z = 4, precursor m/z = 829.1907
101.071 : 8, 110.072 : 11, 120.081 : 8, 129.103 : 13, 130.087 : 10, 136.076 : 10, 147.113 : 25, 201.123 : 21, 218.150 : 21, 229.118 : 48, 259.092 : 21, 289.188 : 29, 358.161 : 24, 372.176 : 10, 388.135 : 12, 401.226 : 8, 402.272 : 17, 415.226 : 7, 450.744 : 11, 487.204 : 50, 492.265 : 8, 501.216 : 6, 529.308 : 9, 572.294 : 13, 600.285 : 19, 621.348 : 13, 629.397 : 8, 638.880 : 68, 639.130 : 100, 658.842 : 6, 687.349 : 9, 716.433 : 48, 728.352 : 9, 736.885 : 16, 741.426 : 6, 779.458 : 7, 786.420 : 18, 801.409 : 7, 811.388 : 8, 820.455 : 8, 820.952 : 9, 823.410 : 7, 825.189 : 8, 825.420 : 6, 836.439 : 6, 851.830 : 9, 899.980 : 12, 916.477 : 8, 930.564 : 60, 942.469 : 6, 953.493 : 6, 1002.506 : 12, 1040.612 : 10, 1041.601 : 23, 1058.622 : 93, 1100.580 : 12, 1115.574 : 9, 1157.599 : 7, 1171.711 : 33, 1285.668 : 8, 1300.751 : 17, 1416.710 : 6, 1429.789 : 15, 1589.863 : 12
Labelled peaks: {"147.113": "y1 +K", "529.308": "y4 +PER", "801.409": "y7 +SGQ", "1002.506": "y9 +SN", "1115.574": "y10 +L", "1285.668": "y12 +GL", "1416.710": "y13 +M", "1100.580": "y21++", "621.348": "b5", "415.226": "b7++ +AH", "450.744": "b8++ +A", "401.226": "b11+++ +TLS", "658.842": "b12++ +D", "687.349": "b13++ +G", "736.885": "b14++ +V", "786.420": "b15++ +V", "899.980": "b17++ +VQ", "129.103": "y1-H2O", "130.087": "y1-NH3", "492.265": "b9-H2O++", "101.071": "imm. Q", "110.072": "imm. H"}
Match: IRHVDAHATLSDGVVVQVMGLLSNSGQPERK (prob. 99%)
Mods: none
Precursor error: -0.7 ppm
Intensity explained: 21%
Bonds covered: 17 of 30
Protein: Ras GTPase-activating protein-binding protein 2 (G3bp2, P97379)
Residues: 77-107
Taxon: Mus musculus
Neutral mass: 3312.734 Da

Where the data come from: The specimen is from Mus musculus. The sample: strain: C57BL/10J; extract: SDS lysate, MED FASP LysC and trypsin digest. Digestion was done with trypsin. Instrument: Q Exactive HF; fragmentation: HCD.